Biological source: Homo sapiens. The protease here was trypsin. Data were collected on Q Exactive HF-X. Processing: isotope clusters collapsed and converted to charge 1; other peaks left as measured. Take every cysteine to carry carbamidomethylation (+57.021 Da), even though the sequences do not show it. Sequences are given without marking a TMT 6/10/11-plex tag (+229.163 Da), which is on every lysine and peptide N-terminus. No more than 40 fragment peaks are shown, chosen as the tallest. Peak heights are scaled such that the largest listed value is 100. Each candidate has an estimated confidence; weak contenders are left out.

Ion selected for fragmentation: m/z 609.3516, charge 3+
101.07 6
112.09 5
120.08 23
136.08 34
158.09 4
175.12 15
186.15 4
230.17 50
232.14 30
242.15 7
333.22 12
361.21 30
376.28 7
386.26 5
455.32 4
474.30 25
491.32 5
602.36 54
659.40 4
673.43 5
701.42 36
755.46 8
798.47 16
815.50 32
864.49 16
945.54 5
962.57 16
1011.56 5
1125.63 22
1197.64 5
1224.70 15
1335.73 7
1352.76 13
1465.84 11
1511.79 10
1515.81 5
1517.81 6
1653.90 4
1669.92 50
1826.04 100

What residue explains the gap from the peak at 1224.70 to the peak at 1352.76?
The gap comes to 128.06. The residue that fits is glutamine (Q), residue mass 128.06.

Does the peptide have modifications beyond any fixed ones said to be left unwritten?
Negative.

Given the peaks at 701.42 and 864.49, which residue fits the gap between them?
The match is tyrosine (Y): gap 163.07, residue mass 163.06.

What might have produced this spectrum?
MIQVYFPKEGR (prob. 99%)

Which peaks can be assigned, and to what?
precursor 1826.04
b3 602.36
cleaved tag 230.17
b4 701.42
immonium Y 136.08
y5 815.50
b1 361.21
y2 232.14
b2 474.30
immonium F 120.08
y7 1125.63
y5-NH3 798.47
y6 962.57
b5 864.49
y1 175.12
y8 1224.70
y9 1352.76
a1 333.22
internal IQ 242.15
y9-NH3 1335.73
immonium Q 101.07
immonium R-NH3 112.09
a4 673.43
b6 1011.56
y6-NH3 945.54
y1-NH3 158.09
internal PK 455.32